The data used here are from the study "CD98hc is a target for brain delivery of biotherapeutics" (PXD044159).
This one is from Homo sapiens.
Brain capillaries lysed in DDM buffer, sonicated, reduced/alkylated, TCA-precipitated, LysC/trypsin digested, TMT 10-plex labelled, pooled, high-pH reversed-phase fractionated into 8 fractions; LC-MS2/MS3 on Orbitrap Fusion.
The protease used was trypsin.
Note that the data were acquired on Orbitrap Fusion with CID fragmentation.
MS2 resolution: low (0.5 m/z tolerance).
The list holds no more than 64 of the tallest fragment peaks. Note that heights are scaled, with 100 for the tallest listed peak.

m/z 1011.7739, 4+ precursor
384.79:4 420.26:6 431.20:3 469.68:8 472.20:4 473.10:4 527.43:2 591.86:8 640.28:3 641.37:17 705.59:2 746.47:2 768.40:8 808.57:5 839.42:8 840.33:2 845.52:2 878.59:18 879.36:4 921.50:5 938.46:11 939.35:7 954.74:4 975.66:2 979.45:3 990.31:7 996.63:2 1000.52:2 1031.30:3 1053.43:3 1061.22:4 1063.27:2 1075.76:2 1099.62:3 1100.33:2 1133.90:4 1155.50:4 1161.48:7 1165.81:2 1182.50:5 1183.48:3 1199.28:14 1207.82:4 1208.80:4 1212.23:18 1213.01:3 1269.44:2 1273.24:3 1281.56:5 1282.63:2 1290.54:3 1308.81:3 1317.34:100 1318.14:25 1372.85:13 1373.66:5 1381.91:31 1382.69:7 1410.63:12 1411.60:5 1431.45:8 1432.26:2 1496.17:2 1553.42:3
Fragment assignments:
431.20: y3
746.47: y6
845.52: y7
1212.23: y20(2+)
1317.34: y22(2+)
1381.91: y23(2+)
1553.42: y26(2+)
472.20: b2
640.28: b4
768.40: b5
839.42: b6
938.46: b7
469.68: b7(2+)
1053.43: b8
1182.50: b9
591.86: b9(2+)
1281.56: b10
641.37: b10(2+)
1410.63: b11
1273.24: b20(2+)
1372.85: y23-H2O(2+)
878.59: y15(2+) or y22(3+)
840.33: b6+i
939.35: b7+i
1183.48: b9+i
1282.63: b10+i
1411.60: b11+i
Candidate: [TMT6plex]-IEPAQAVDEVEPLPEDYYTRPVNLTEVTTLQQR isolated at M+1
Certainty: 55%
Also possible: [TMT6plex]-IEPAQAVDEVEPLPEDYYTRPVN[Deamidated]LTEVTTLQQR (prob. 25%)
The extra dalton could be deamidation or an isotope peak.
Observed mass: 4043.066 Da (M+1 peak)